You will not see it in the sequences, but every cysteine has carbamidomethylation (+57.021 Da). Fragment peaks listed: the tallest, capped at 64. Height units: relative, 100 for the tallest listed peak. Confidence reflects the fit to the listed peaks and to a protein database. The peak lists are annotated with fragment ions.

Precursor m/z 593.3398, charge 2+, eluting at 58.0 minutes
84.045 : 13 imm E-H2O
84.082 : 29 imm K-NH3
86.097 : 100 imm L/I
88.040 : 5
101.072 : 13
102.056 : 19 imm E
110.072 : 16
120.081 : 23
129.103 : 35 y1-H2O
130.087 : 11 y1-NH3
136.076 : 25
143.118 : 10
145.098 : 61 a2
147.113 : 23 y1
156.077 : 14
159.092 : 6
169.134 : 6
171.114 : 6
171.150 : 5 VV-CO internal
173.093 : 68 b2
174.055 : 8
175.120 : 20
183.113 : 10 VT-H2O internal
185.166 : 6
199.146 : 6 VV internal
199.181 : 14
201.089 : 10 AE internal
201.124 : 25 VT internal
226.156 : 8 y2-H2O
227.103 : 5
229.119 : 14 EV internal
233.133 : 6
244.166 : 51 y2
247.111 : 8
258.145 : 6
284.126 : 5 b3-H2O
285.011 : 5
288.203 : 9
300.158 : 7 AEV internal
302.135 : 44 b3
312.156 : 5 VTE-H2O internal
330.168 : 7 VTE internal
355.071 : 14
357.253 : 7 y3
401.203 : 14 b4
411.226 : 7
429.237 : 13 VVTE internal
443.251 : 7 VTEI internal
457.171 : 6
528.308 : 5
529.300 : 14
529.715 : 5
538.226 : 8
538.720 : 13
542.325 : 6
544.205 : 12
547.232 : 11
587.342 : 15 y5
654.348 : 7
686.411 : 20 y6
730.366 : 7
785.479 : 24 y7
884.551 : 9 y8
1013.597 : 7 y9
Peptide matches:
- TAEVVVTEIPK, 99%
Mass error: -0.2 ppm
Intensity explained: 67%
Bond coverage: 8 of 10
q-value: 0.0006
Organism: Homo sapiens
Neutral mass: 1184.665 Da
Specificity: one end was not made by the enzyme

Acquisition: Sample origin: Homo sapiens. Experimental condition: time: 7 h; method: label-free. The digestion used trypsin. Precursor fragmentation: HCD.